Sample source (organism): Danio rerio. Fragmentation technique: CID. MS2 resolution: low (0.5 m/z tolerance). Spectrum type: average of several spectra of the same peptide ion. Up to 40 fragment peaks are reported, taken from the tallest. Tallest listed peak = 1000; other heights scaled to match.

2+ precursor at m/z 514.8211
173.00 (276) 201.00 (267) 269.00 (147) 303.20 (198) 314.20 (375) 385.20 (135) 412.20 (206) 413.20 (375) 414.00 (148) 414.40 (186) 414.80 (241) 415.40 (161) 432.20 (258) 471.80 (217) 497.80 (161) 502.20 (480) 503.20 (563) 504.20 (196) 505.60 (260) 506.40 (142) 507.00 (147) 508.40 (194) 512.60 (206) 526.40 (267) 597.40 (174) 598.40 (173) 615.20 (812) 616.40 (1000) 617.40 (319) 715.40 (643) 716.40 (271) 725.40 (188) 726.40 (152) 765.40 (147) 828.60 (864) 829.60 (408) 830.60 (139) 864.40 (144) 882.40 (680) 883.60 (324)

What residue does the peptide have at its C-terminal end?
That is lysine (K).

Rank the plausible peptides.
{"SLLVLAEGVK": "99%"}

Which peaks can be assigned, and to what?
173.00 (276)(a(2)) 201.00 (267)(b(2)) 269.00 (147)(?) 303.20 (198)(y(3)) 314.20 (375)(b(3)) 385.20 (135)(a(4)) 412.20 (206)(?) 413.20 (375)(b(4)) 414.00 (148)(?) 414.40 (186)(?) 414.80 (241)(y(8)++) 415.40 (161)(?) 432.20 (258)(y(4)) 471.80 (217)(?) 497.80 (161)(?) 502.20 (480)(?) 503.20 (563)(y(5)) 504.20 (196)(y(5) iso1) 505.60 (260)(p-H2O++) 506.40 (142)(?) 507.00 (147)(?) 508.40 (194)(b(5)-H2O) 512.60 (206)(?) 526.40 (267)(b(5)) 597.40 (174)(b(6)) 598.40 (173)(?) 615.20 (812)(?) 616.40 (1000)(y(6)) 617.40 (319)(y(6) iso1) 715.40 (643)(y(7)) 716.40 (271)(y(7) iso1) 725.40 (188)(?) 726.40 (152)(?) 765.40 (147)(b(8)-H2O) 828.60 (864)(y(8)) 829.60 (408)(y(8) iso1) 830.60 (139)(?) 864.40 (144)(b(9)-H2O) 882.40 (680)(b(9)) 883.60 (324)(b(9) iso1)

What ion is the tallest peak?
Identity of m/z 616.40: y(6) - the last 6 residues (LAEGVK), charge 1+.

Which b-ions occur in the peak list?
b2, b3, b4, b5, b6 and b9.